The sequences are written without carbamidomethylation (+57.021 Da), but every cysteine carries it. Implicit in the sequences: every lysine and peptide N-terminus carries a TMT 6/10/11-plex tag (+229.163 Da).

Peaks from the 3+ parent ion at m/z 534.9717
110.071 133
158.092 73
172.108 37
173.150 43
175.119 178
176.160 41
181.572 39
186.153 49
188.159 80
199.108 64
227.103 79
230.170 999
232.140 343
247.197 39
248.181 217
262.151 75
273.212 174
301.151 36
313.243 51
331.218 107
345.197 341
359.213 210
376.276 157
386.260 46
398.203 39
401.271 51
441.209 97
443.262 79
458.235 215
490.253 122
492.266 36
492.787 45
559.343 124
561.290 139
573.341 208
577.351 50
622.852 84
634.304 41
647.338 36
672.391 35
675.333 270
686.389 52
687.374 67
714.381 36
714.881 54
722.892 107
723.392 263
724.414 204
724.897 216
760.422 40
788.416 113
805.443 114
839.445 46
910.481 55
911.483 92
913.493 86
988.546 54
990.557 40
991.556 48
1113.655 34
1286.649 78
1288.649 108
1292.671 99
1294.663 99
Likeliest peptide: EMANLKPEGR [secure]
Modified residues: only the fixed ones
Calculated monoisotopic mass: 1601.8965 Da
Error: -2.0 ppm
Explained intensity: 45%
Bonds covered: 8 of 9
From protein: Rab3 GTPase-activating protein catalytic subunit (Rab3gap1, Q80UJ7)
Location: 610-619
Species: Mus musculus
Measured neutral mass: 1601.893 Da
Ions assigned: 230.170 = whole tag, 232.140 = y2, 675.333 = b4, 458.235 = y4, 359.213 = b1, 573.341 = b6++, 175.119 = y1, 561.290 = b3, 490.253 = b2, 788.416 = b5, 331.218 = a1, 441.209 = y4-NH3, 622.852 = y9++, 158.092 = y1-NH3, 686.389 = b8++, 760.422 = a5, 647.338 = a4, 1113.655 = y8

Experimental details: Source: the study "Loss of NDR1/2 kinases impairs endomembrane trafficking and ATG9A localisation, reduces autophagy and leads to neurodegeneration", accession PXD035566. Taxon: Mus musculus. The sample: strain: C57BL/6J background; material: hippocampus; time: postnatal day 20; extract: total proteome (phospho-enrichment flow-through), high-pH reversed-phase fraction; tmt mix: 5 control and 5 Ndr1/2 double knockout hippocampi; fraction: high-pH fraction 4. Proteins were subjected to digestion with trypsin. These are HCD spectra acquired on Orbitrap Eclipse.